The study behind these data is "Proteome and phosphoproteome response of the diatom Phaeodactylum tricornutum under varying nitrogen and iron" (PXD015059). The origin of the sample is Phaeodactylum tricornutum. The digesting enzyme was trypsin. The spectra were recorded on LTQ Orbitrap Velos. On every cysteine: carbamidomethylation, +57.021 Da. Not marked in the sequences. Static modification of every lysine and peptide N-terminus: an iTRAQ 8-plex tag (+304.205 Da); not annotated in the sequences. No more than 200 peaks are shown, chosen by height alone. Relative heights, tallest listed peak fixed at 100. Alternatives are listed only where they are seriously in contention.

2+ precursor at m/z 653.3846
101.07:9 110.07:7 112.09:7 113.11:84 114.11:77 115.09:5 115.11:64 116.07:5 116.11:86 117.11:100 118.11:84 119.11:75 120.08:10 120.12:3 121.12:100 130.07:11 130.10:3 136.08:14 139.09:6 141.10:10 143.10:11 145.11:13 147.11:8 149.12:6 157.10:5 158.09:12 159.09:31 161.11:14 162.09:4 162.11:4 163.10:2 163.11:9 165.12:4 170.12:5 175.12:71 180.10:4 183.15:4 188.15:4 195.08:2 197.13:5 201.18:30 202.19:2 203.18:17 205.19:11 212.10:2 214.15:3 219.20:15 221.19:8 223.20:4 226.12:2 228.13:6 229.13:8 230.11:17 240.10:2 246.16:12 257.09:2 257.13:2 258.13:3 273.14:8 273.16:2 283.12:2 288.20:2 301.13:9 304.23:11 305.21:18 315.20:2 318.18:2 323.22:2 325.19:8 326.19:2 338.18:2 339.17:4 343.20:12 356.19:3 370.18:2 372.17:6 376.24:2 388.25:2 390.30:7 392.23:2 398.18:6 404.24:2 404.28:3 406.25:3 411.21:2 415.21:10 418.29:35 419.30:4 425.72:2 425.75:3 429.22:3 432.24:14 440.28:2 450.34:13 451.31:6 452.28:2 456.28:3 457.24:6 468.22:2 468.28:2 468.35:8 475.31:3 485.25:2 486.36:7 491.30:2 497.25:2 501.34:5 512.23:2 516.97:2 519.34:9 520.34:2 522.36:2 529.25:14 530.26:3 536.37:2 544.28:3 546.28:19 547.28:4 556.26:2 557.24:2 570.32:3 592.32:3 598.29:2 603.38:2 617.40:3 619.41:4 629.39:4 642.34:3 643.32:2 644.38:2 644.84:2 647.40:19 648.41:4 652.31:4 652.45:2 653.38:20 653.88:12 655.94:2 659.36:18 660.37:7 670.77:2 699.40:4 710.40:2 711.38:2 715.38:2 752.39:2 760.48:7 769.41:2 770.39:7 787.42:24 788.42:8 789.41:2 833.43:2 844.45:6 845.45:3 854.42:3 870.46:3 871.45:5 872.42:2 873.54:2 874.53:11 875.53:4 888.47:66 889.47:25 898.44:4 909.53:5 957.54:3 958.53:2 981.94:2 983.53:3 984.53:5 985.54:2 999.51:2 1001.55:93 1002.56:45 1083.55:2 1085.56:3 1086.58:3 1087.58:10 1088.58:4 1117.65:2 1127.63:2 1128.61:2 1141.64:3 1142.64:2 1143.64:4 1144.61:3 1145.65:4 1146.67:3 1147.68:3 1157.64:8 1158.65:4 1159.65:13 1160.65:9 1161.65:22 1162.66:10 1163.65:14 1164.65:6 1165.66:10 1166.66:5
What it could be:
1. ITQINWAR - 99%
Mods: only the fixed ones
Theoretical neutral mass: 1304.7508 Da
Explained intensity: 59%
Backbone bonds with an ion: 7 of 7
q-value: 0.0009
Peak assignments:
imm(Q): 101.07
imm(R-17): 112.09
reporter: 113.11
reporter: 114.11
reporter: 115.11
reporter: 116.11
reporter: 117.11
reporter: 118.11
reporter: 119.11
reporter: 120.12
reporter: 121.12
y1-17: 158.09
imm(W): 159.09
y1: 175.12
y2-17: 229.13
y2: 246.16
int TQI-18: 325.19
int TQI-18 iso1: 326.19
int TQI: 343.20
int QIN: 356.19
int NWA: 372.17
a1: 390.30
y3-17: 415.21
b1: 418.29
b1 iso1: 419.30
y3: 432.24
int TQIN: 457.24
int INWA: 485.25
b2-18: 501.34
b2: 519.34
b2 iso1: 520.34
y4-17: 529.25
y4-17 iso1: 530.26
y4: 546.28
y4 iso1: 547.28
a3: 619.41
b3-18: 629.39
y5-17: 642.34
precursor-18^2+: 644.38
b3: 647.40
b3 iso1: 648.41
precursor^2+: 653.38
precursor^2+ iso1: 653.88
y5: 659.36
b4: 760.48
y6-17: 770.39
y6: 787.42
y6 iso1: 788.42
y7-18: 870.46
y7-17: 871.45
b5: 874.53
y7: 888.47
y7 iso1: 889.47